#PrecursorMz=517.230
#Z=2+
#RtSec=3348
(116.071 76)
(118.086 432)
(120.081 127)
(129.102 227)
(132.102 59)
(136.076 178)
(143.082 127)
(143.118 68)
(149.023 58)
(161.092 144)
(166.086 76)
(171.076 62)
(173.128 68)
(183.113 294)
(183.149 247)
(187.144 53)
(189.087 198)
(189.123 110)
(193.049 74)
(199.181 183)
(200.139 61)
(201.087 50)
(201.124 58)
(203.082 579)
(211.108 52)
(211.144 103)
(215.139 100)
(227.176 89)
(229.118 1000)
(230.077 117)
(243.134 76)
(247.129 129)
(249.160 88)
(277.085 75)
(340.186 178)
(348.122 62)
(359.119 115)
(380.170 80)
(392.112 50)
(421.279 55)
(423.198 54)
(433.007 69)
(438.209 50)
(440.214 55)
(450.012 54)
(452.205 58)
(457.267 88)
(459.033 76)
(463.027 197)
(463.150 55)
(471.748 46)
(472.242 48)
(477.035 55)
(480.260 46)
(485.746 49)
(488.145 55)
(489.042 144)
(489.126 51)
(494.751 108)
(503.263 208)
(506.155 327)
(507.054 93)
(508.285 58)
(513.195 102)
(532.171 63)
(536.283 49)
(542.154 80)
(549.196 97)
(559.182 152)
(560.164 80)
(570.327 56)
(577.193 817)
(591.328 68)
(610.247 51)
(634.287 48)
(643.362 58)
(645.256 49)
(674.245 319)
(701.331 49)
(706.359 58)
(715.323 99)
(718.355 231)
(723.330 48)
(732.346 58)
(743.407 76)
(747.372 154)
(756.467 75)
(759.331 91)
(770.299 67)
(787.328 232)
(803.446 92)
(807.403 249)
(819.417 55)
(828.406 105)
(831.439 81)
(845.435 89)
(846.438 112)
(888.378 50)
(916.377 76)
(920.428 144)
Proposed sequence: NDEM(+15.99)APIEV
Match confidence: confident, 99%
PTMs: oxidation on M4
Molecular formula: C42H68N10O18S
Calculated monoisotopic mass: 1032.4434 Da
Explained intensity: 39%
Cleavages seen: 7 of 8
Protein match: 3-ketoacyl-CoA thiolase, mitochondrial (ACAA2, P42765)
Species: Homo sapiens
Precursor neutral mass: 1032.445 Da
Interpreted peaks: y1 (118.086) | y2 (247.129) | y4 (457.267) | b2 (230.077) | b3 (359.119) | b4 (506.155) | b5 (577.193) | b6 (674.245) | b7 (787.328) | b8 (916.377) | y2-H2O (229.118) | b4-H2O (488.145) | b4-NH3 (489.126) | b5-CH4SO (513.195) | b5-H2O (559.182) | b5-NH3 (560.164) | b6-CH4SO (610.247) | b7-CH4SO (723.330) | b7-NH3 (770.299) | a5 (549.196) | a7 (759.331) | a8 (888.378) | internal PIE (340.186) | internal EM(+15.99)A (348.122) | internal DEM(+15.99) (392.112) | internal DEM(+15.99)A (463.150)

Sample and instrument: Material from Homo sapiens was analysed. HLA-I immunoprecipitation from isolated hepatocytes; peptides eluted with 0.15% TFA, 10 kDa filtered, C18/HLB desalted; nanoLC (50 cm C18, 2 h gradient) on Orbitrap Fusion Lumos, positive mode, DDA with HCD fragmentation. Sample conditions: extract: HLA-I bound peptides (immunoprecipitation). Proteolytic digestion was not part of the sample preparation. Spectra were acquired by HCD fragmentation; the instrument was Orbitrap Fusion Lumos.